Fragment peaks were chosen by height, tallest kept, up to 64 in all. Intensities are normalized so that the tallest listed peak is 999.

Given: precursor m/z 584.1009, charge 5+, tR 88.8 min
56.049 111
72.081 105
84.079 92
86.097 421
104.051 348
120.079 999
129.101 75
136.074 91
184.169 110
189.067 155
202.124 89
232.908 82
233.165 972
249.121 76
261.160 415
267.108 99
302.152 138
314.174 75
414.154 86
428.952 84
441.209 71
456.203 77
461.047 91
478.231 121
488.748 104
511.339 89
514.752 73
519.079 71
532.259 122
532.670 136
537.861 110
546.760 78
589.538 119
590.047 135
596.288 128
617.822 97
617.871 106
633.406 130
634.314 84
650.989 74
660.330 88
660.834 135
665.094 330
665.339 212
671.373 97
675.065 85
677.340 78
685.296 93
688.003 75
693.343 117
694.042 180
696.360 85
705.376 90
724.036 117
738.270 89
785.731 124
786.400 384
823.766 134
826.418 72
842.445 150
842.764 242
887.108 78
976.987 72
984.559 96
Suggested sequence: FIMGLFEKPLADYSLVHELGSQEHR [0.90]
PTMs: none
Elemental formula: C133H202N34O38S
Monoisotopic mass: 2915.4640 Da
Error: +1.4 ppm
Intensity explained: 45%
Backbone bonds with an ion: 9 of 24
Observed mass: 2915.468 Da
Residues the ladder does not order: F1-I2, G4-L5, F6-K8, P9-Y13, S14-L15, L19-R25
Assigned peaks: 72.081 V immonium, 86.097 L/I immonium, 104.051 M immonium, 120.079 F immonium, 136.074 Y immonium, 233.165 a2, 261.160 b2, 267.108 int. HE, 302.152 int. IMG, 478.231 y8 2+, 546.760 y9 2+, 596.288 y10 2+, 650.989 y17 3+, 696.360 y12 2+, 785.731 y20 3+, 826.418 y7, 842.445 y22 3+

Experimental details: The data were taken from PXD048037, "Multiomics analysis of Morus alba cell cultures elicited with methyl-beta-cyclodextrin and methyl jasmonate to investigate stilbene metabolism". Sampled organism(s): Morus alba. Sample details: material: suspension culture cells; extract: total protein, phenol extraction, tryptic digest; time: 24 h. The enzyme used for digestion was trypsin. Measured on 6550 iFunnel Q-TOF LC/MS (CID).